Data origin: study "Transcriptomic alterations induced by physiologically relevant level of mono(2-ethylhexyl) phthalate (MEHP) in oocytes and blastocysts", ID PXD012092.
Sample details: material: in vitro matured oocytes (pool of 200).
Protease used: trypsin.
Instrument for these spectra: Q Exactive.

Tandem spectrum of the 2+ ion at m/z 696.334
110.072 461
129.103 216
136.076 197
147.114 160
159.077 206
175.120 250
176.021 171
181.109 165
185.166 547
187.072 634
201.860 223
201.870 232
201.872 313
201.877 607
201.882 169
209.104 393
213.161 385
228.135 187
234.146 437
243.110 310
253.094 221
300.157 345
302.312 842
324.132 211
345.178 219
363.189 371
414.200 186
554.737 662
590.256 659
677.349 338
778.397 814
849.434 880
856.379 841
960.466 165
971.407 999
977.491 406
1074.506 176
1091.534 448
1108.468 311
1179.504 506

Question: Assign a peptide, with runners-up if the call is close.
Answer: LVAHDC(+57.02)PNYFR, probability 99%

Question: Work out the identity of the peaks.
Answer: imm H (110.072), imm Y (136.076), y1 (175.120), a2 (185.166), b2 (213.161), AHD internal (324.132), y8++ (554.737), y9++ (590.256), y6 (856.379), y7 (971.407), y8 (1108.468), y9 (1179.504)

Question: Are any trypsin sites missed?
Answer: The peptide contains none.

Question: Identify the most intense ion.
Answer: Assignment for m/z 971.407: y7, i.e. the last 7 residues (DCPNYFR), charge 1+.

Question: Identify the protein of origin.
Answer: Aldo-keto reductase family 7 member A2 (AKR7A2, A0AAA9S338), residues 468 to 478.

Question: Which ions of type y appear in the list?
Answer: y1, y6, y7, y8 and y9.